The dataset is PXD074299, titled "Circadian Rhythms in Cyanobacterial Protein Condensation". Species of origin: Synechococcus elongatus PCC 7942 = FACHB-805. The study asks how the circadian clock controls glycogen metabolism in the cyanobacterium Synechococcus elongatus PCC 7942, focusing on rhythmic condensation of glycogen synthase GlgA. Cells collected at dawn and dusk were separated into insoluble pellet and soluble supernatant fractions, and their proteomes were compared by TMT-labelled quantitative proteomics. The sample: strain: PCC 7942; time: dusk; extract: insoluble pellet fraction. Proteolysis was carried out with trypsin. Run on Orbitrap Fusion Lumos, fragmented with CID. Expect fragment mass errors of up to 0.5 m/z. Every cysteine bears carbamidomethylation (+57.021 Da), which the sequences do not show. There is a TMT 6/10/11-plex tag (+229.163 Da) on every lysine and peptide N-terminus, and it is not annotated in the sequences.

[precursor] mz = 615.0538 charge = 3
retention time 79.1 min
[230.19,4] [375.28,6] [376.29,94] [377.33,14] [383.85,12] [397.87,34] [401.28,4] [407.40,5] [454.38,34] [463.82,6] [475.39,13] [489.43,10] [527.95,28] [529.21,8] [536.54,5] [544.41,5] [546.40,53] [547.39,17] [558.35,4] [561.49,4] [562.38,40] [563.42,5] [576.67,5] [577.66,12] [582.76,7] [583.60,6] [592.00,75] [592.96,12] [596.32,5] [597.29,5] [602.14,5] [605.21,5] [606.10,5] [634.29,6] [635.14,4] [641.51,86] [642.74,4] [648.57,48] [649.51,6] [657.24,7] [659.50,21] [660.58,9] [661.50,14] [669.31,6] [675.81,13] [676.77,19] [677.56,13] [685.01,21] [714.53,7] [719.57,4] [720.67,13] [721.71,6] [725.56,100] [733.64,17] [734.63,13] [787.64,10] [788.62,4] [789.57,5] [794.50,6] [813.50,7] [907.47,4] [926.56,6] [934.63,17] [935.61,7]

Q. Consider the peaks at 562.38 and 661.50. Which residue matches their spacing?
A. The peaks are 99.12 apart, matching valine (V) with residue mass 99.07.

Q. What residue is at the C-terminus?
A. Lysine [K].

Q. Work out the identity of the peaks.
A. y(1) +K = 376.29, y(2) +V = 475.39, y(3) +S = 562.38, y(4) +V = 661.50, y(5) +Q = 789.57, b(3) +SQL = 558.35, b(5) +GV = 714.53, b(6) +V = 813.50, b(6)^2 = 407.40, b(7) +L = 926.56, b(7)^2 = 463.82, b(8)^2 +Q = 527.95, b(9)^2 +Q = 592.00, b(10)^2 +V = 641.51, b(11)^2 +S = 685.01, y(3)-H2O = 544.41, b(12)-H2O^2 = 725.56, y(1) 13C = 377.33, y(3) 13C = 563.42

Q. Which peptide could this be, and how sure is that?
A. {"SQLGVVLQQVSVK": "high"}

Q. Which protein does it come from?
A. ATPase (sek0043, Q8GMQ4), residues 76 to 88.

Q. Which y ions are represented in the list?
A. y1, y2, y3, y4 and y5.

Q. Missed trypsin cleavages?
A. It has none.